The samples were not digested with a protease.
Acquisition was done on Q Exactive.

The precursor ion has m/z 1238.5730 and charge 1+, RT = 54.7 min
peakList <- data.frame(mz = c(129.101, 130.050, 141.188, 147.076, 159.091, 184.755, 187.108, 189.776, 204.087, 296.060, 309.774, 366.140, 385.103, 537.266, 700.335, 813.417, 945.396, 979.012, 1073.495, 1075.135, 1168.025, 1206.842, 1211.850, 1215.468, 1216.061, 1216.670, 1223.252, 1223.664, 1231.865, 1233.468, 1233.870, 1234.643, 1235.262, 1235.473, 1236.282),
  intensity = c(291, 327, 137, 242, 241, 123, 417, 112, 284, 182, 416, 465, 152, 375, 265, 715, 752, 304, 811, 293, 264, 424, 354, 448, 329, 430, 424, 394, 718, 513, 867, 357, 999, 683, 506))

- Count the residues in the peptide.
  Length: 10 residues.

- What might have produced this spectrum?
    FYDLYGGEKF [98%]

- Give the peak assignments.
  1073.495 → b9
945.396 → b8
813.417 → y7
537.266 → y5
700.335 → y6

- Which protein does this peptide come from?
  Tyrosine-protein phosphatase non-receptor type 6 (PTPN6, P29350), residues 60 to 69.

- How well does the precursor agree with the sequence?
  The m/z should be 1238.5728 in theory, so the error is +0.1 ppm.